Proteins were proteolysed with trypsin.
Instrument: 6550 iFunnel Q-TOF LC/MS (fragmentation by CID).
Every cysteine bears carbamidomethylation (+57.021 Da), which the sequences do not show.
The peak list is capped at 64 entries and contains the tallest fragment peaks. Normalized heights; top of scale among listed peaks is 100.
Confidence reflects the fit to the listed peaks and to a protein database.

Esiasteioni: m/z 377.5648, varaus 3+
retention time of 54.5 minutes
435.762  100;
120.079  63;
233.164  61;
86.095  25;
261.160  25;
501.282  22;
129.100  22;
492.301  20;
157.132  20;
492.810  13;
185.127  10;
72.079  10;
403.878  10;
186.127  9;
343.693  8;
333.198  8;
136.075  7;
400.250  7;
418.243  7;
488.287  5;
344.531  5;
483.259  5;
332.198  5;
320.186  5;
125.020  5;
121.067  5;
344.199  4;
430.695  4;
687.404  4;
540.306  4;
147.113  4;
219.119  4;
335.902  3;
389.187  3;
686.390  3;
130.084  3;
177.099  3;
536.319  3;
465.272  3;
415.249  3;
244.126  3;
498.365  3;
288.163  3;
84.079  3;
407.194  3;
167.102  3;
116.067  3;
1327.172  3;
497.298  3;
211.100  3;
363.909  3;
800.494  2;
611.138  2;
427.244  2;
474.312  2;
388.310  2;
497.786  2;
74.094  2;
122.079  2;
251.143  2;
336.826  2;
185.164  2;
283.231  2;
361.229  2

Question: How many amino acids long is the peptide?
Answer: 10 residues long.

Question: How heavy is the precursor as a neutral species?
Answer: 1129.673 Da = 3 × (m/z − 1.00728).

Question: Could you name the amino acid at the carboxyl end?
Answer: Lysine [K].

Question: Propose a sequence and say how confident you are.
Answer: FLALGKPAWK
Est. probability: 99%

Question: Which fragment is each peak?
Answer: imm L/I (86.095); imm F (120.079); y1-NH3 (130.084); y1 (147.113); internal LA-CO (157.132); y2(2+) (167.102); internal LA (185.127); a2 (233.164); y4(2+) (251.143); b2 (261.160); b3 (332.198); y2 (333.198); y7(2+) (400.250); y8-NH3(2+) (427.244); y8(2+) (435.762); y9(2+) (492.301); y4 (501.282); y6 (686.390)

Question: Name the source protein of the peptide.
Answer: Fumarylacetoacetase (L484_013629, W9QM42, Morus notabilis), residues 75 to 84.

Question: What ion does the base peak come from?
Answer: The peak at m/z 435.762 is the ion y8(2+), which here means the last 8 residues (ALGKPAWK), charge 2+.

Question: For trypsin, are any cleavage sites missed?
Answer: Zero.

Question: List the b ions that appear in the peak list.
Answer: b2 and b3.